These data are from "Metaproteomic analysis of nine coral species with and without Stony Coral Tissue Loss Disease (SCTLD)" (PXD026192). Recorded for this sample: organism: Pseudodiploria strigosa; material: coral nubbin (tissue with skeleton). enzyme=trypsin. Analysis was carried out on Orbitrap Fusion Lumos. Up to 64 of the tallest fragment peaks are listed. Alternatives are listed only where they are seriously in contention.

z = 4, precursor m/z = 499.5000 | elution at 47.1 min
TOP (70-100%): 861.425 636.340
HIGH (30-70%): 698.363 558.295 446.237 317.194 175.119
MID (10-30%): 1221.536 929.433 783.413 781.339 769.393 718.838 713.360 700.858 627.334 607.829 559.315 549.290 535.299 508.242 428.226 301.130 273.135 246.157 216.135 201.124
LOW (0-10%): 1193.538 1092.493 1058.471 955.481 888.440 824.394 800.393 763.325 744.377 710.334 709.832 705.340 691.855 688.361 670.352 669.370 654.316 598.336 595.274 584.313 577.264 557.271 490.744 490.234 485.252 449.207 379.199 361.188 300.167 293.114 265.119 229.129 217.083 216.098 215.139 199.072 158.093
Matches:
1. SKYESEGVARAEELEAAR	50%
2. SKYESEGVARAEEIEAAR	50%
I/L variants: identical fragment masses.
Measured neutral mass: 1993.971 Da
Ions assigned (best match): y1-NH3 at 158.093, y1 at 175.119, internal ES-H2O at 199.072, b2 at 216.135, internal ES at 217.083, y2-NH3 at 229.129, y2 at 246.157, internal YE-CO at 265.119, internal YE at 293.114, y3-NH3 at 300.167, y3 at 317.194, b3-H2O at 361.188, b3 at 379.199, y4-H2O at 428.226, y4 at 446.237, b4-H2O at 490.234, b4 at 508.242, y10-H2O++ at 549.290, y10++ at 558.295, b5-H2O at 577.264, b5 at 595.274, y11++ at 607.829, y12-H2O++ at 627.334, y12++ at 636.340, b12++ at 654.316, y6-H2O at 670.352, y6 at 688.361, y13-H2O++ at 691.855, y13++ at 700.858, b13-H2O++ at 709.832, b13-H2O++ isotope at 710.334, b13++ at 718.838, y14++ at 744.377, b7-H2O at 763.325, b7 at 781.339, y8 at 888.440